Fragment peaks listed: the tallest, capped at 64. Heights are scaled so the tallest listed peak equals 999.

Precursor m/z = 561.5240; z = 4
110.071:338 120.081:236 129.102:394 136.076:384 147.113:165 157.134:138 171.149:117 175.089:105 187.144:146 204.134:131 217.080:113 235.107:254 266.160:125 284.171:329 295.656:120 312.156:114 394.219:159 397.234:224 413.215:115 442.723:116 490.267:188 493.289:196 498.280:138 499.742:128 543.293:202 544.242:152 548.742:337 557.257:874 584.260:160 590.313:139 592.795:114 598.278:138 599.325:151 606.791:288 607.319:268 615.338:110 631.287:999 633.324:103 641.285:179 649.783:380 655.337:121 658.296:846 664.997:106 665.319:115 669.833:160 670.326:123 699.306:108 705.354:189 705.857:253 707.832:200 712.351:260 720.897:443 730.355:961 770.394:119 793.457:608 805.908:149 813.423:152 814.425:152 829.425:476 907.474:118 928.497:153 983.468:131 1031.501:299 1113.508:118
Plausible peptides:
1) KGHAVNYNNDVCVVVSMEHK (0.99)
Modifications: none
Explained intensity: 58%
Bonds covered: 14 of 19
Taxon: Akkermansia muciniphila
Fragment ions:
147.113  y1
284.171  y2
413.215  y3
631.287  y5
730.355  y6
829.425  y7
928.497  y8
1031.501  y9
394.219  b4
493.289  b5
770.394  b7
442.723  b8^2+
499.742  b9^2+
1113.508  b10
557.257  b10^2+
606.791  b11^2+
658.296  b12^2+
707.832  b13^2+
129.102  y1-18
266.160  y2-18
712.351  y6-18
295.656  b6-17^2+
548.742  b10-17^2+
598.278  b11-17^2+
649.783  b12-17^2+
110.071  imm H
136.076  imm Y

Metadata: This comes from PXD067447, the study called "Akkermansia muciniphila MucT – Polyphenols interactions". The sample was obtained from Akkermansia muciniphila ATCC BAA-835. Peptides were generated by digestion with trypsin. The measurements used Orbitrap Exploris 480 as the mass spectrometer and HCD for fragmentation.